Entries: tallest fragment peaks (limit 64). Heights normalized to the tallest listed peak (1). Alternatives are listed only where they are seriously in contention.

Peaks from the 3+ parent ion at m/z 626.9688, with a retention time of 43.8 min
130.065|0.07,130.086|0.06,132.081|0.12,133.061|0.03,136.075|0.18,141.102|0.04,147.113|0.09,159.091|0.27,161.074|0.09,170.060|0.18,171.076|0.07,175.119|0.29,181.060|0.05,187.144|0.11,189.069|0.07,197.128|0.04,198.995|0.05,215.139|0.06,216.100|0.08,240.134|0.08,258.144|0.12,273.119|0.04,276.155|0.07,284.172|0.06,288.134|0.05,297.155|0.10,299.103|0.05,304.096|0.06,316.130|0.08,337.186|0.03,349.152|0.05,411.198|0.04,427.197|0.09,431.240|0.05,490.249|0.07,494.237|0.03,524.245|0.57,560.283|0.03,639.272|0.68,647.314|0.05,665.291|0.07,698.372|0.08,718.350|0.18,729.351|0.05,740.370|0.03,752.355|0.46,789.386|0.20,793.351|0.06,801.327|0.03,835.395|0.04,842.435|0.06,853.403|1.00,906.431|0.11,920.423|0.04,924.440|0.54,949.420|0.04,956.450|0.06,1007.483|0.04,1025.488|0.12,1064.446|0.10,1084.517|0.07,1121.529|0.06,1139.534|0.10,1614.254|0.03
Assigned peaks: 853.403 y7+; 639.272 y5+; 524.245 y4+; 924.440 y8+; 752.355 y6+; 175.119 y1+; 159.091 immonium W; 1025.488 y9+; 258.144 internal EK; 187.144 internal TL-CO; 906.431 y8-H2O+; 297.155 internal PAQ; 1139.534 y10+; 427.197 b3-NH3+; 316.130 b2+; 240.134 internal EK-H2O; 1121.529 y10-H2O+; 215.139 internal TL; 288.134 a2+; 273.119 y2-NH3+; 411.198 internal PAQN; 197.128 internal TL-H2O; 1007.483 y9-H2O+; 835.395 y7-H2O+; 740.370 b6+
First choice: WEKPAQNTATLDSFDR (very strong)
Mods: none; Molecular formula: C82H123N23O28; Calculated mass: 1877.8908 Da; Precursor error: -3.3 ppm; Share of listed intensity explained: 64%; From protein: cAMP-dependent protein kinase (C7DPD5); Location: 30-45; Order taken from the database: W1-E2, K3-Q6, S13-D15

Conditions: The biological material was derived from Schistosoma mansoni. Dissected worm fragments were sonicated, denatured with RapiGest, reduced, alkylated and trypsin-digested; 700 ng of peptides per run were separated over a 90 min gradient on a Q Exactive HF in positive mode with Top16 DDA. Recorded for this sample: material: esophageal fragment of adult worm; time: adult, 45 days after mouse infection. The protein sample was treated with trypsin for digestion. The data come from Q Exactive HF.